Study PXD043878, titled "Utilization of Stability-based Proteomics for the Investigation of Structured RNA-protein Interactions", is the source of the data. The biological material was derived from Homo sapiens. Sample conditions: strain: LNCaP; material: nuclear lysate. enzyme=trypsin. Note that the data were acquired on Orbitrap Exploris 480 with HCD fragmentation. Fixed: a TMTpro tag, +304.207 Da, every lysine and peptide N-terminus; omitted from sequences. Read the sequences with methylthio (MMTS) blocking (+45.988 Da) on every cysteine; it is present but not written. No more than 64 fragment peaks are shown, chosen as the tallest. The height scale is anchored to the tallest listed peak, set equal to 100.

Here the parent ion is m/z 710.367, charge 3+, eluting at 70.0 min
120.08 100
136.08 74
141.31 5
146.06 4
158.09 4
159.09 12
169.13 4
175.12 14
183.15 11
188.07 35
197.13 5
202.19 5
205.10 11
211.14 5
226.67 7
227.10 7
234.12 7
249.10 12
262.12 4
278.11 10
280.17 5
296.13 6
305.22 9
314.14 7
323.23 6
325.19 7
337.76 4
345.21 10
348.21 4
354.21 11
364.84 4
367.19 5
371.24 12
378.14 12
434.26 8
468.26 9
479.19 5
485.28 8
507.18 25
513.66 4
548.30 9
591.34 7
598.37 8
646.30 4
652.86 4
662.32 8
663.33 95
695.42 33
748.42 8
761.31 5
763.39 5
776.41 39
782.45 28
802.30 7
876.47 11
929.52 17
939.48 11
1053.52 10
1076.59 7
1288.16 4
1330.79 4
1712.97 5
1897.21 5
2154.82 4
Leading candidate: ENDIYNFFSPLNPVR, 99%
Calculated mass: 2128.0914 Da; Intensity explained: 69%; Cleavages seen: 13 of 14; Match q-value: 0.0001; Termini: one end was not made by the enzyme
Ions assigned:
120.08 100 immonium F
136.08 74 immonium Y
141.31 5 ?
146.06 4 ?
158.09 4 y1-17
159.09 12 ?
169.13 4 int. PV-28
175.12 14 y1
183.15 11 int. PL-28
188.07 35 ?
197.13 5 int. PV
202.19 5 ?
205.10 11 ?
211.14 5 int. PL
226.67 7 ?
227.10 7 ?
234.12 7 int. NF-28
249.10 12 ?
262.12 4 int. NF
278.11 10 int. YN
280.17 5 ?
296.13 6 ?
305.22 9 tag ion
314.14 7 ?
323.23 6 ?
325.19 7 int. PLN
337.76 4 ?
345.21 10 ?
348.21 4 y6^2+
354.21 11 y3-17
364.84 4 ?
367.19 5 ?
371.24 12 y3
378.14 12 ?
434.26 8 b1
468.26 9 y4-17
479.19 5 ?
485.28 8 y4
507.18 25 ?
513.66 4 ?
548.30 9 b2
591.34 7 ?
598.37 8 y5
646.30 4 b3-17
652.86 4 ?
662.32 8 ?
663.33 95 b3
695.42 33 y6
748.42 8 a4
761.31 5 ?
763.39 5 ?
776.41 39 b4
782.45 28 y7
802.30 7 ?
876.47 11 ?
929.52 17 y8
939.48 11 b5
1053.52 10 b6
1076.59 7 y9
1288.16 4 ?
1330.79 4 ?
1712.97 5 ?
1897.21 5 ?
2154.82 4 ?